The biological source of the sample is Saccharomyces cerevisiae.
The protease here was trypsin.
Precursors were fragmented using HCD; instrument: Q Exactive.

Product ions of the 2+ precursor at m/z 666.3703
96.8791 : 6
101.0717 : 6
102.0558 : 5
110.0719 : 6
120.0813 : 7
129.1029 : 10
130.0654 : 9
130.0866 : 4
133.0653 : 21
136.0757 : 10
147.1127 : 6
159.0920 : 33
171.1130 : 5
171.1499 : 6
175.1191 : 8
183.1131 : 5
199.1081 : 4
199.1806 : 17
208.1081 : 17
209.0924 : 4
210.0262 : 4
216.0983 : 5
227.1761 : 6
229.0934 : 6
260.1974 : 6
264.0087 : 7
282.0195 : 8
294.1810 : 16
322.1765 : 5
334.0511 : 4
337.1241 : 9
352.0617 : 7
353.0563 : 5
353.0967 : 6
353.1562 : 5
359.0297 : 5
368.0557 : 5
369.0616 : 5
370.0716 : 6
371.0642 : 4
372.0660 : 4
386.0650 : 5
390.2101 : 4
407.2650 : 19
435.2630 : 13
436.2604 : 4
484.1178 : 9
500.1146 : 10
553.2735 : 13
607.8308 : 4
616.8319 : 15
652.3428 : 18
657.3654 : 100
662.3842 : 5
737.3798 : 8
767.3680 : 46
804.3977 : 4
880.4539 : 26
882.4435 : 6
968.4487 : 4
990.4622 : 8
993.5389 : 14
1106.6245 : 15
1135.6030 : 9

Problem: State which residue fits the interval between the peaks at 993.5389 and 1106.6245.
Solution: Here the gap is 113.0856, a match for leucine or isoleucine (L/I) with its residue mass of 113.0841.

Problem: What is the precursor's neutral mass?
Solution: Taking the proton mass 1.00728 off the m/z and then multiplying by 2 gives 1330.726 Da.

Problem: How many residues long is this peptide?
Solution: It contains 11 residues.

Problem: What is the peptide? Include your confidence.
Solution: QPILLDVYSQR - 99%

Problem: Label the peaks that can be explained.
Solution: a1 (101.0717), Imm-Y (136.0757), y1 (175.1191), int IL-CO (199.1806), b2-H2O (208.1081), b2-NH3 (209.0924), int SQ (216.0983), int IL (227.1761), b3-NH3 (322.1765), y3 (390.2101), b4-NH3 (435.2630), y4 (553.2735), y5 (652.3428), p-H2O²⁺ (657.3654), b6-H2O (662.3842), y6 (767.3680), y7 (880.4539), y8 (993.5389), y9 (1106.6245)

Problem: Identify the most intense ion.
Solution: The peak at m/z 657.3654 is the ion p-H2O²⁺, which here means the whole peptide after loss of water.

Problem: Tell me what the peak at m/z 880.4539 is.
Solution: m/z 880.4539 is y7: the last 7 residues (LDVYSQR), charge 1+.